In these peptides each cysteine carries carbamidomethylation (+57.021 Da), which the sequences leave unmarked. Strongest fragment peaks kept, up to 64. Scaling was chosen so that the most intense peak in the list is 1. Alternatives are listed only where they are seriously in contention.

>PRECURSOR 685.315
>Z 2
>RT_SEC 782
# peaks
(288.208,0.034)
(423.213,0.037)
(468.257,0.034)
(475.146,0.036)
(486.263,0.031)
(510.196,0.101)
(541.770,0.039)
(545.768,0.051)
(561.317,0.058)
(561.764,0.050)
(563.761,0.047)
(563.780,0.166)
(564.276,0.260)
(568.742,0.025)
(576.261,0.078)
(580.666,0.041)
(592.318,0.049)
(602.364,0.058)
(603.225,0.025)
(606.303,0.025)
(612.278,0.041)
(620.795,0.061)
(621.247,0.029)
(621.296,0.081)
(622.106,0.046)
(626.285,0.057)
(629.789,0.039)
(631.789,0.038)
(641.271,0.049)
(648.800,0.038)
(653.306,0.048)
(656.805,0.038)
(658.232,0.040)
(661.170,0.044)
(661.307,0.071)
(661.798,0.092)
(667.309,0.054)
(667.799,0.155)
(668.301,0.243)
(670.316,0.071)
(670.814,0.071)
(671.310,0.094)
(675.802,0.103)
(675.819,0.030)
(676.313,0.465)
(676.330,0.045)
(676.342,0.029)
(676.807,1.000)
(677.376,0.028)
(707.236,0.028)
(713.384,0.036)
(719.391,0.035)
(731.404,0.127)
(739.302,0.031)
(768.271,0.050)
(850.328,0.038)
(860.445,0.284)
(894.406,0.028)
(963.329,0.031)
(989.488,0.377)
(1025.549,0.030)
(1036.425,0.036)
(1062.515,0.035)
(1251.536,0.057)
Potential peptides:
  [+42.0106]-SNHEEEVNTLR - 0.70
  another sequence or form - 0.30
Measured neutral mass: 1368.615 Da
Assignments:
  288.208 y2
  486.263 y4-NH3
  510.196 b4
  563.780 y9++
  602.364 y5
  612.278 y10-NH3++
  620.795 y10++
  621.296 y10++ 13C
  676.313 precursor-H2O++
  676.807 precursor-NH3++
  713.384 y6-H2O
  731.404 y6
  768.271 b6
  850.328 b7-NH3
  860.445 y7
  989.488 y8

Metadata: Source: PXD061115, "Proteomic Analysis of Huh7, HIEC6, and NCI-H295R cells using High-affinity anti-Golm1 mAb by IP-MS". The sample analysed here came from Homo sapiens. Conditions of this sample: strain: HIEC-6; treatment: control IgG pull-down; extract: immunoprecipitation. Digestion was done with trypsin. Spectra were acquired on Bruker Daltonics timsTOF series.